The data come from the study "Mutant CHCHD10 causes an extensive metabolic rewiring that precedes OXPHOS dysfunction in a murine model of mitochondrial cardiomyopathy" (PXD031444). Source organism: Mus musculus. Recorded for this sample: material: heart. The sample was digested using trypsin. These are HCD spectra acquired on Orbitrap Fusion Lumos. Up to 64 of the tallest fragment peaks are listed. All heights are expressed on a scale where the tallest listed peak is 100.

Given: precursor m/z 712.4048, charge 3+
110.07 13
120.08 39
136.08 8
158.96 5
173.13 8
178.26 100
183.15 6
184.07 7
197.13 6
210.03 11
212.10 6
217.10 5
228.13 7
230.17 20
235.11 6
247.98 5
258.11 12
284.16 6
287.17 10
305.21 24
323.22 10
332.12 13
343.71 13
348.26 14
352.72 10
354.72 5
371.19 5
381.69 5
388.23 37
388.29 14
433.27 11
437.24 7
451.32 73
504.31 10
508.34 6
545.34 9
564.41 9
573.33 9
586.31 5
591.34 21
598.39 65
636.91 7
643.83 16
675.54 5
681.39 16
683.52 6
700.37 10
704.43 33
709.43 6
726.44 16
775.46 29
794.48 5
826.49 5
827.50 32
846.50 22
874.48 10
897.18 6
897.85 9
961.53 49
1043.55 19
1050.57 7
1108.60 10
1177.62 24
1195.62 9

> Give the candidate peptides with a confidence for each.
#1 [TMTpro]-QASLAADFSITQFK[TMTpro]: confident, 99%

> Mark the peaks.
| m/z | ion |
|---|---|
| 451.32 | y1 |
| 598.39 | y2 |
| 726.44 | y3 |
| 827.50 | y4 |
| 433.27 | b1 |
| 504.31 | b2 |
| 591.34 | b3 |
| 704.43 | b4 |
| 775.46 | b5 |
| 846.50 | b6 |
| 961.53 | b7 |
| 1108.60 | b8 |
| 1195.62 | b9 |
| 573.33 | b3-H2O |
| 1177.62 | b9-H2O |
| 217.10 | int FS-H2O |
| 235.11 | int FS |
| 258.11 | int AAD |
| 371.19 | int LAAD |
| 120.08 | imm(F) |
| 305.21 | tag ion |

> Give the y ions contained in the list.
y1, y2, y3 and y4.

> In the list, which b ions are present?
b1, b2, b3, b4, b5, b6, b7, b8 and b9.

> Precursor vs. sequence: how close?
We calculate m/z 712.4046, so the error is +0.3 ppm.